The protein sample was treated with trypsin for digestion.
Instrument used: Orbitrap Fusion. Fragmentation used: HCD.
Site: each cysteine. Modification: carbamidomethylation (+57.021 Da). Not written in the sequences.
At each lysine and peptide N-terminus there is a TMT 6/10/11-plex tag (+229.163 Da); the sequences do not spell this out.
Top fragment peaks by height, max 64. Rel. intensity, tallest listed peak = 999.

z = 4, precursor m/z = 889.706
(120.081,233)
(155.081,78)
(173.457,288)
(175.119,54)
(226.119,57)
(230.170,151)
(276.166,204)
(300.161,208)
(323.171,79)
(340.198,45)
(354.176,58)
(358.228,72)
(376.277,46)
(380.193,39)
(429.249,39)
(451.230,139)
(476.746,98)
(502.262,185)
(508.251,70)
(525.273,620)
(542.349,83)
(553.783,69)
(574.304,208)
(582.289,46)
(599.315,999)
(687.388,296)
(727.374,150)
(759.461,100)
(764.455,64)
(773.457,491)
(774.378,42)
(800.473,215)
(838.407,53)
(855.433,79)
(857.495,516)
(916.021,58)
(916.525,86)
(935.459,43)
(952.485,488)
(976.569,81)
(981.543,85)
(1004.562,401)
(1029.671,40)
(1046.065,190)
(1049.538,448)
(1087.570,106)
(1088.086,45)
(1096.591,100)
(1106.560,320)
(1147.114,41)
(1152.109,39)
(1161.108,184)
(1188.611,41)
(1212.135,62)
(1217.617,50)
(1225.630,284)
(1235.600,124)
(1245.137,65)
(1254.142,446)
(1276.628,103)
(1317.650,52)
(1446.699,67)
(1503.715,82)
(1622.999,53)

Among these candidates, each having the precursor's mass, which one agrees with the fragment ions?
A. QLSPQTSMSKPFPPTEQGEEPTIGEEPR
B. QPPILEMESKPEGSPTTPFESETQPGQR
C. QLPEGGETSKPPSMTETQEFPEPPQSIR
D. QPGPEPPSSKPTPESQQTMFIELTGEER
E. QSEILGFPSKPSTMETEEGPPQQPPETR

QSEILGFPSKPSTMETEEGPPQQPPETR (E).

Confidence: 99%
Assigned peaks:
m/z 120.081: immonium F
m/z 155.081: internal GP
m/z 175.119: y1
m/z 226.119: internal PQ
m/z 230.170: whole tag
m/z 276.166: y2
m/z 300.161: y5^2+
m/z 323.171: internal PPQ
m/z 354.176: internal PQQ
m/z 358.228: b1
m/z 380.193: internal GPPQ
m/z 451.230: internal PPQQ
m/z 476.746: y8^2+
m/z 502.262: y4
m/z 525.273: y9^2+
m/z 542.349: internal PSK
m/z 553.783: y10^2+
m/z 574.304: b3
m/z 582.289: y5-17
m/z 599.315: y5
m/z 687.388: b4
m/z 727.374: y6
m/z 764.455: b10-18^2+
m/z 773.457: b10^2+
m/z 800.473: b5
m/z 838.407: y7-17
m/z 855.433: y7
m/z 857.495: b6
m/z 916.021: b13^2+
m/z 916.525: b13^2+ iso1
m/z 935.459: y8-17
m/z 952.485: y8
m/z 976.569: a7
m/z 981.543: b14^2+
m/z 1004.562: b7
m/z 1046.065: b15^2+
m/z 1049.538: y9
m/z 1096.591: b16^2+
m/z 1106.560: y10
m/z 1152.109: b17-18^2+
m/z 1161.108: b17^2+
m/z 1225.630: b18^2+
m/z 1235.600: y11
m/z 1245.137: b19-18^2+
m/z 1254.142: b19^2+
m/z 1276.628: y21^2+